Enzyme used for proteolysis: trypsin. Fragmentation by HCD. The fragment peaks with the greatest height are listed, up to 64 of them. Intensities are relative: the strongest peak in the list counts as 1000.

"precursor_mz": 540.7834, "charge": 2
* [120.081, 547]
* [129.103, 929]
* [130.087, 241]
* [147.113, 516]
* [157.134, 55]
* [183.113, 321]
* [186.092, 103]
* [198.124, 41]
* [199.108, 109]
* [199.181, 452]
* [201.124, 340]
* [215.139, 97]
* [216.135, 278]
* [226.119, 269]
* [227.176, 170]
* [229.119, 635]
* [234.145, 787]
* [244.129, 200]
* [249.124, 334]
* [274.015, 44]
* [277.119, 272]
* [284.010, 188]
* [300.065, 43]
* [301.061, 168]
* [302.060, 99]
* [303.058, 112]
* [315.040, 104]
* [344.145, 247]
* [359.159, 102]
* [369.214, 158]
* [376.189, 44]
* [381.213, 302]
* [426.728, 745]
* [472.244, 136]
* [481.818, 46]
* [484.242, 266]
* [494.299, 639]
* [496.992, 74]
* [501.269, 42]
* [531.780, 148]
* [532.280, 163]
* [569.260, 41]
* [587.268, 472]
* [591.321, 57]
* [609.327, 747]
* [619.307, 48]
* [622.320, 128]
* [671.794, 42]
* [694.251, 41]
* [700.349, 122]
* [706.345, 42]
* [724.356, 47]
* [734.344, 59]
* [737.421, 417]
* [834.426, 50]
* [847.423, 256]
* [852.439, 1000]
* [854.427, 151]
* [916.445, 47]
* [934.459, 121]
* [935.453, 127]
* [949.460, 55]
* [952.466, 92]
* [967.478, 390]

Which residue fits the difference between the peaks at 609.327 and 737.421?
With a residue mass of 128.095, lysine (K) matches the gap of 128.094.

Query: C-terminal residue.
The residue is lysine (K).

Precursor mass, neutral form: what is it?
The value is 1079.552 Da, the product of (m/z − 1.00728) and 2.

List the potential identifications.
LDDKDLFSK (85%) / LDN(deam)KDLFSK (5%)

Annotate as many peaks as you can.
y1	147.113
y2	234.145
y3	381.213
y4	494.299
y5	609.327
y6	737.421
y6++	369.214
y7++	426.728
y8	967.478
y8++	484.242
b2	229.119
b3	344.145
b4	472.244
b5	587.268
b6	700.349
b7	847.423
b8	934.459
y1-H2O	129.103
y1-NH3	130.087
y2-H2O	216.135
y5-H2O	591.321
y8-H2O	949.460
b5-H2O	569.260
b8-H2O	916.445
a2	201.124
parent-H2O++	531.780
int DK	244.129
int DDK	359.159
int DLF	376.189
imm(F)	120.081
parent-H2O++ M+1	532.280

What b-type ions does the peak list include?
b2, b3, b4, b5, b6, b7 and b8.